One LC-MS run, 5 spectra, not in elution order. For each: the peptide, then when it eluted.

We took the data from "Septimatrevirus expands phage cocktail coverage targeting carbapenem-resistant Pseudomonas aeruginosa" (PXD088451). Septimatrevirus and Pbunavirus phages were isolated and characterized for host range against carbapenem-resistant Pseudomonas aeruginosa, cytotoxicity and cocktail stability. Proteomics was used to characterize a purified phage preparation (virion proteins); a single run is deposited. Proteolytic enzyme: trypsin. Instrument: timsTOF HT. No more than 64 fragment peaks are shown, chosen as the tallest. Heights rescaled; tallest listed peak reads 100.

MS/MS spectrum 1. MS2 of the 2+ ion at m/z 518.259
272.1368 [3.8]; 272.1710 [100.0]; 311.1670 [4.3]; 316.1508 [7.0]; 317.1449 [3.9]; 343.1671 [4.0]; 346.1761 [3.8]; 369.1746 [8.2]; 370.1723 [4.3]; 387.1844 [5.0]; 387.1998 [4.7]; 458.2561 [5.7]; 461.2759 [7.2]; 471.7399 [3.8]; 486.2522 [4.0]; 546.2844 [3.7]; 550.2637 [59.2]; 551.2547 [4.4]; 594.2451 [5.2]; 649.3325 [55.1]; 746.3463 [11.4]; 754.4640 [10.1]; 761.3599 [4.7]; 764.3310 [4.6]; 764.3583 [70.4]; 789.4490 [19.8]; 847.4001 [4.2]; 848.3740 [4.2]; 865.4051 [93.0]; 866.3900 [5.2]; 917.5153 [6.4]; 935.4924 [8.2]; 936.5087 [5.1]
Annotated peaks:
| m/z | ion |
|---|---|
| 272.1710 | y2 +PR |
| 387.1998 | y3 +D |
| 550.2637 | y4 +Y |
| 649.3325 | y5 +V |
| 865.4051 | y7 +TD |
| 387.1844 | b4 |
| 486.2522 | b5 +V |
| 764.3583 | b7 +YD |
| 370.1723 | y3-17 |
| 847.4001 | y7-18 |
| 848.3740 | y7-17 |
| 369.1746 | b4-18 |
| 746.3463 | b7-18 |
| 316.1508 | internal-TDV |
Assignment: GITDVYDPR (99%)
Recorded at 47.4 min

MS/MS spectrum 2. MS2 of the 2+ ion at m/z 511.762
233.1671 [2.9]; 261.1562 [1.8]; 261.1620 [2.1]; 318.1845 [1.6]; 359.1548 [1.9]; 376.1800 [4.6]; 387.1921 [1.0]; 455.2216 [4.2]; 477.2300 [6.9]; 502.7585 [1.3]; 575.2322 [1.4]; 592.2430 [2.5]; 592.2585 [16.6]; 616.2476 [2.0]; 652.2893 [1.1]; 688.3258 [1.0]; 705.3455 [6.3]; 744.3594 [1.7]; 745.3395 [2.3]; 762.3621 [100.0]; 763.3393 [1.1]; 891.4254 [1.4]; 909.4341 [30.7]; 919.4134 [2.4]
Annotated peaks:
| m/z | ion |
|---|---|
| 261.1620 | b2 +FL |
| 376.1800 | b3 +D |
| 477.2300 | b4 +T |
| 592.2585 | b5 +D |
| 705.3455 | b6 +I |
| 762.3621 | b7 +G |
| 891.4254 | b8 +E |
| 744.3594 | b7-18 |
| 233.1671 | a2 |
| 502.7585 | prec-18(2+) |
Assignment: FLDTDIGEI (90%)
Recorded at 65.4 min

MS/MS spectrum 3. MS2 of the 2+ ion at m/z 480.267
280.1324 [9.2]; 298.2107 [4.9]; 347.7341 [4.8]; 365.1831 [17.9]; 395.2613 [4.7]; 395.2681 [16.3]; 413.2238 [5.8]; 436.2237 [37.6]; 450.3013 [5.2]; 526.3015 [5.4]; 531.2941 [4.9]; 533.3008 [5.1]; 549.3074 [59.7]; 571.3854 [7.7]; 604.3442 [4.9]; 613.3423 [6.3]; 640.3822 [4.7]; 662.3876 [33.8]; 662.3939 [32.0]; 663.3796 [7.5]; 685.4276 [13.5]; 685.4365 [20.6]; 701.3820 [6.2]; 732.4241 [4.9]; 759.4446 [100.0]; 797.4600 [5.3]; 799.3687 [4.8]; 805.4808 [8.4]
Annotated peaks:
| m/z | ion |
|---|---|
| 365.1831 | y3 +MSK |
| 436.2237 | y4 +A |
| 549.3074 | y5 +L |
| 662.3876 | y6 +L |
| 759.4446 | y7 +P |
| 531.2941 | y5-18 |
| 280.1324 | b3-18 |
| 298.2107 | internal-LLA |
| 395.2681 | internal-APLL |
| 613.3423 | internal-PLLAMS |
Assignment: EAPLLAMSK (99%)
Recorded at 53.6 min

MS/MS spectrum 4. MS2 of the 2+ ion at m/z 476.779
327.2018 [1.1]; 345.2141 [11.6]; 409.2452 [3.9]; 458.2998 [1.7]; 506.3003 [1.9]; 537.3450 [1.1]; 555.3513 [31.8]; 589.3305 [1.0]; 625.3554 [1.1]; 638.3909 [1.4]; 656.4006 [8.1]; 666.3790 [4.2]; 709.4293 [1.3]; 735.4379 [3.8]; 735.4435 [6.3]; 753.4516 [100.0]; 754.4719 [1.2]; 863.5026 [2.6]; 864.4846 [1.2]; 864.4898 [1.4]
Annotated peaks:
| m/z | ion |
|---|---|
| 345.2141 | y3 +PTK |
| 458.2998 | y4 +L |
| 555.3513 | y5 +P |
| 656.4006 | y6 +T |
| 753.4516 | y7 +P |
| 327.2018 | y3-18 |
| 537.3450 | y5-18 |
| 638.3909 | y6-18 |
| 735.4379 | y7-18 |
| 863.5026 | y8-18 |
| 864.4846 | y8-17 |
| 409.2452 | internal-PTPL |
| 506.3003 | internal-PTPLP |
Assignment: AQPTPLPTK (99%)
Recorded at 34.9 min

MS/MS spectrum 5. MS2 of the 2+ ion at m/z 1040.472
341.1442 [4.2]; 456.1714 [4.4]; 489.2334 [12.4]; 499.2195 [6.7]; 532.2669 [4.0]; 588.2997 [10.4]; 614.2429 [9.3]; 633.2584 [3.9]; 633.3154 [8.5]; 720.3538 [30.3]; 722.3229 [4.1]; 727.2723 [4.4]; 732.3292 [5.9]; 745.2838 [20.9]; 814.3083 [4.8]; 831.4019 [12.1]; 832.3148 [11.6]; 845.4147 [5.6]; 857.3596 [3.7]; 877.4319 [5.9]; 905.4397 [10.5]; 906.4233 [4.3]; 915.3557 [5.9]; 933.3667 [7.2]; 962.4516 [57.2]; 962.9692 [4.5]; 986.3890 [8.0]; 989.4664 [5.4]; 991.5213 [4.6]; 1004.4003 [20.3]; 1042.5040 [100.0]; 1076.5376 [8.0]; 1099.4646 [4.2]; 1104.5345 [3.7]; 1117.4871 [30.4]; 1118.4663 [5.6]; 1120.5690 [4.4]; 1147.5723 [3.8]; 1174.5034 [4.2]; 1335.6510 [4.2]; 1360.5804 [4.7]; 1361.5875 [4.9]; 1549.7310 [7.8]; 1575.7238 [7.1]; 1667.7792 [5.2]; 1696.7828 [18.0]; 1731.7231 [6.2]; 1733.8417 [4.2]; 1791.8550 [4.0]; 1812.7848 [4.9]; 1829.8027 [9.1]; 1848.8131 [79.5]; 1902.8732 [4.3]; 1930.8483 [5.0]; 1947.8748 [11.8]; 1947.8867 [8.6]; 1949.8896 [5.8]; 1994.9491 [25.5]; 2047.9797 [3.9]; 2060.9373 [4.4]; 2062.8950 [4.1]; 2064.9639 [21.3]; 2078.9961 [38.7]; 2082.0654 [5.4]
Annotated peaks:
| m/z | ion |
|---|---|
| 532.2669 | y5 |
| 633.3154 | y6 +T |
| 720.3538 | y7 +S |
| 906.4233 | y8 +W |
| 1076.5376 | y10 +LG |
| 1147.5723 | y11 +A |
| 1335.6510 | y13 +ST |
| 499.2195 | b5 |
| 614.2429 | b6 +D |
| 745.2838 | b7 +M |
| 832.3148 | b8 +S |
| 933.3667 | b9 +T |
| 1004.4003 | b10 +A |
| 1117.4871 | b11 +L |
| 1174.5034 | b12 +G |
| 1360.5804 | b13 +W |
| 1848.8131 | b18 |
| 1947.8748 | b19 +V |
| 727.2723 | b7-18 |
| 814.3083 | b8-18 |
| 915.3557 | b9-18 |
| 986.3890 | b10-18 |
| 1099.4646 | b11-18 |
| 1731.7231 | b17-18 |
| 1930.8483 | b19-17 |
| 341.1442 | internal-DPQ |
| 456.1714 | internal-DPQD |
| 1361.5875 | b13+i |
Assignment: SADPQDMSTALGWSTSNVVN (99%)
Recorded at 75.0 min